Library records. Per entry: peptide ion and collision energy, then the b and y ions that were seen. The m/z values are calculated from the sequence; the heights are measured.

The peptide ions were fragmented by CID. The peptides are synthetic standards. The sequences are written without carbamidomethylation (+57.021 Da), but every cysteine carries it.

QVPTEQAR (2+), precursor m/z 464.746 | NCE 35
175.12 3 y(1)
228.13 17 b(2)
246.16 6 y(2)
252.13 1 y(4)^2+
325.19 1 b(3)
351.18 100 y(6)^2+
374.21 6 y(3)
400.72 4 y(7)^2+
426.23 2 b(4)
503.26 3 y(4)
555.28 2 b(5)
604.30 4 y(5)
683.34 2 b(6)
701.36 59 y(6)
754.37 1 b(7)
800.43 1 y(7)

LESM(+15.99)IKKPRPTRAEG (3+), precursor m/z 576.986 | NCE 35
205.08 1 y(2)
243.13 9 b(2)
267.14 1 y(5)^2+
276.12 1 y(3)
315.66 1 y(6)^2+
330.17 2 b(3)
393.71 1 y(7)^2+
432.22 2 y(4)
442.24 16 y(8)^2+
472.27 1 b(8)^2+
477.20 4 b(4)
506.29 53 y(9)^2+
533.27 32 y(5)
550.32 35 b(9)^2+
570.34 26 y(10)^2+
590.29 3 b(5)
626.88 26 y(11)^2+
630.32 7 y(6)
649.37 1 b(11)^2+
700.40 12 y(12)^2+
718.38 2 b(6)
727.42 3 b(12)^2+
743.91 100 y(13)^2+
786.42 1 y(7)
808.43 16 y(14)^2+
827.46 1 b(14)^2+
846.48 2 b(7)
883.47 1 y(8)
943.53 2 b(8)
1011.57 1 y(9)

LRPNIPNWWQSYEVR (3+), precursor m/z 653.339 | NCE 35
202.12 1 y(3)^2+
241.15 2 b(4)^2+
270.19 13 b(2)
274.19 17 y(2)
283.65 1 y(4)^2+
327.17 2 y(5)^2+
346.22 3 b(6)^2+
367.25 4 b(3)
391.20 7 y(6)^2+
403.23 14 y(3)
403.24 14 b(7)^2+
481.29 16 b(4)
484.24 11 y(7)^2+
496.28 44 b(8)^2+
566.29 31 y(4)
577.27 21 y(8)^2+
589.32 100 b(9)^2+
594.37 55 b(5)
682.82 69 y(10)^2+
691.42 3 b(6)
696.86 8 b(11)^2+
739.36 7 y(11)^2+
778.39 8 b(12)^2+
781.38 54 y(6)
796.39 3 y(12)^2+
805.47 17 b(7)
842.92 11 b(13)^2+
844.91 27 y(13)^2+
892.45 17 b(14)^2+
922.96 4 y(14)^2+
967.46 28 y(7)
991.55 17 b(8)
1153.54 1 y(8)
1177.63 15 b(9)
1305.69 1 b(10)

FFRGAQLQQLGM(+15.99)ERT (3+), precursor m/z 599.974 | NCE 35
203.11 1 y(3)^2+
226.13 1 b(3)^2+
276.17 4 y(2)
290.16 1 b(5)^2+
295.14 1 b(2)
305.14 1 y(5)^2+
354.18 2 b(6)^2+
361.68 11 y(6)^2+
405.21 10 y(3)
410.73 14 b(7)^2+
425.71 16 y(7)^2+
451.25 5 b(3)
474.76 58 b(8)^2+
489.74 17 y(8)^2+
508.27 6 b(4)
538.79 97 b(9)^2+
546.28 17 y(9)^2+
552.24 13 y(4)
579.30 25 b(5)
595.33 1 b(10)^2+
609.27 100 y(5)
610.31 33 y(10)^2+
623.84 4 b(11)^2+
645.83 1 y(11)^2+
674.34 2 y(12)^2+
697.36 10 b(12)^2+
707.36 18 b(6)
722.35 46 y(6)
752.39 5 y(13)^2+
761.88 13 b(13)^2+
820.45 19 b(7)
839.93 11 b(14)^2+
850.41 45 y(7)
948.51 15 b(8)
978.47 5 y(8)
1076.56 7 b(9)
1091.55 1 y(9)
1189.65 1 b(10)
1246.67 1 b(11)